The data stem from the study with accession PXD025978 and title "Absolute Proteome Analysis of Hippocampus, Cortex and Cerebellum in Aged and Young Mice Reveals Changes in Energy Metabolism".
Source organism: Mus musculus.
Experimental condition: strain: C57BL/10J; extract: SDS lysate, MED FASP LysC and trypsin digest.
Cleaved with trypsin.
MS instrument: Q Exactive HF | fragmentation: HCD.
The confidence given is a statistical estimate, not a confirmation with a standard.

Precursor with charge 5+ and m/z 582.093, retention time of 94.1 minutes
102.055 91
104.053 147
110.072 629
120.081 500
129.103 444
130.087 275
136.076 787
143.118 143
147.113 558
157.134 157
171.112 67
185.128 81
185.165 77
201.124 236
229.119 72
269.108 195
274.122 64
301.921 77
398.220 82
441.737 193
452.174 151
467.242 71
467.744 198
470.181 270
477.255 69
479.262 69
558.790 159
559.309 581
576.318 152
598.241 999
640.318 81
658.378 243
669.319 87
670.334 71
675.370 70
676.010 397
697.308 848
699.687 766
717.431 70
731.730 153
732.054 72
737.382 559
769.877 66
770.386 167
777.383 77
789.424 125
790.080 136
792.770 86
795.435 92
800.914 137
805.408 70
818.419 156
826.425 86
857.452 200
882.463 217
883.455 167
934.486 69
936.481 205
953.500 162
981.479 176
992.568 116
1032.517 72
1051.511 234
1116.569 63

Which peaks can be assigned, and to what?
{"598.241": "b6+", "697.308": "b7+", "136.076": "imm(Y)", "699.687": "y18+++", "110.072": "imm(H)", "559.309": "y5+", "737.382": "y19+++", "147.113": "y1+", "129.103": "y1-H2O+", "676.010": "y17+++", "130.087": "y1-NH3+", "470.181": "b4+", "658.378": "y6+", "882.463": "y8+", "936.481": "y9-NH3+", "269.108": "b2+", "441.737": "y8++", "953.500": "y9+", "558.790": "y10++", "157.134": "int LA-CO", "452.174": "b4-H2O+", "104.053": "imm(M)", "795.435": "y7+", "102.055": "imm(E)", "669.319": "a7+", "398.220": "y7++", "185.128": "int LA", "640.318": "y11++", "805.408": "b15-H2O++", "477.255": "y9++", "1116.569": "y10+"}

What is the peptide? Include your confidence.
HMNSAGVLAALRNYEYYASHVPESVK (almost certain)

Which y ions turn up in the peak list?
y1, y5, y6, y7, y8, y9, y10, y11, y17, y18 and y19.

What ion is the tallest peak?
You are looking at b6+ at m/z 598.241, which corresponds to the first 6 residues (HMNSAG), charge 1+.

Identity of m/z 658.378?
The identity of the m/z 658.378 peak is y6+: the last 6 residues (VPESVK), charge 1+.